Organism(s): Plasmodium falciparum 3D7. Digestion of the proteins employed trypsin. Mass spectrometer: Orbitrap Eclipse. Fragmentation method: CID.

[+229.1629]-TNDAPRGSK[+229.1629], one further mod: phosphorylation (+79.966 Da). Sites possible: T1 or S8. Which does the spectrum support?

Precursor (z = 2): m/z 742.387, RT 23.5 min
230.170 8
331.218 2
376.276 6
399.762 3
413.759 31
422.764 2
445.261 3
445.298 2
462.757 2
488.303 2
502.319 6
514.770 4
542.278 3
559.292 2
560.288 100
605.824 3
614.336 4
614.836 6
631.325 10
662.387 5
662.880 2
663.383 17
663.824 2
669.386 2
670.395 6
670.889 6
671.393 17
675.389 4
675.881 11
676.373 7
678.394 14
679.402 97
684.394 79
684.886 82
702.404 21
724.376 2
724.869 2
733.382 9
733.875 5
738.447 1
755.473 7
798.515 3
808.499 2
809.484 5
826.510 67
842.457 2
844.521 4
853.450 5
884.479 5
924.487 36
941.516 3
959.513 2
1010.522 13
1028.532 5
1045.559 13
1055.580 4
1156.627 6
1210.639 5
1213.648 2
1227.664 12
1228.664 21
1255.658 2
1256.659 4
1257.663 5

The modification is located at S8, i.e. [+229.1629]-TNDAPRGS[+79.9663]K[+229.1629]. There is a fit between b3 at 560.288, b4 at 631.325 and y6 at 924.487 and S8, and none between b3 at 560.288, b4 at 631.325 and y6 at 924.487 and T1.

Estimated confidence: 99%
Labelled peaks:
  376.28 y1
  853.45 y5
  924.49 y6
  331.22 b1
  445.26 b2
  560.29 b3
  631.33 b4
  884.48 b6
  445.30 y2-H3PO4
  502.32 y3-H3PO4
  755.47 y5-H3PO4
  826.51 y6-H3PO4
  413.76 y6-H3PO4++
  1055.58 y8-H3PO4
  542.28 b3-H2O
  1010.52 b8-H3PO4
  733.38 precursor-H2O++
  733.88 precursor-NH3++
  230.17 tag ion